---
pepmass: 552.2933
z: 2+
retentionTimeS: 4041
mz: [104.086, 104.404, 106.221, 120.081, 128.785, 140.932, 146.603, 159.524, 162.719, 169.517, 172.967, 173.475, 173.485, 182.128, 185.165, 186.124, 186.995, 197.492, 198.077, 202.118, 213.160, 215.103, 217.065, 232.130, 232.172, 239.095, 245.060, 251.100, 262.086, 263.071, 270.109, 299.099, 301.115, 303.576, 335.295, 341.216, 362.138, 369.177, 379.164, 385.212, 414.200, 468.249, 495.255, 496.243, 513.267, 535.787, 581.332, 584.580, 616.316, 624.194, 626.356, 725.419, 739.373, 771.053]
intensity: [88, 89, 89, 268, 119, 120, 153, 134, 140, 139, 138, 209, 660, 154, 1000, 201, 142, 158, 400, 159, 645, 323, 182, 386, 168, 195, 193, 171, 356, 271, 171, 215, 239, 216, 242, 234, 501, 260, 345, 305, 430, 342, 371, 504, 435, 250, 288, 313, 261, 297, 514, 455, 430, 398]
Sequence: VLQGDLVM[Oxidation]NV
Chance of being right: 0.99
Other possibilities: none
Precursor error: +2.5 ppm
Bonds covered: 6 of 9
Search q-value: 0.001
Order taken from the database: V1-L2, G4-D5, N9-V10
Identified fragments: 185.165 a2 | 213.160 b2 | 626.356 b6 | 496.243 b5-NH3 | 362.138 y3-NH3 | 725.419 b7 | 513.267 b5 | 414.200 int. LQGD | 232.130 y2 | 495.255 b5-H2O | 379.164 y3 | 215.103 y2-NH3 | 301.115 int. QGD | 341.216 b3

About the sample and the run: The sample under study is from Homo sapiens. The sample: run type: fraction series; strain: SK-N-MC expressing HLA-A*02:01; material: cells; health: Ewing sarcoma; treatment: untreated; extract: HLA class I peptides (bb7.2 immunoprecipitation); fraction: 3. The peptides were measured without protease digestion. Spectra were acquired on Orbitrap Fusion.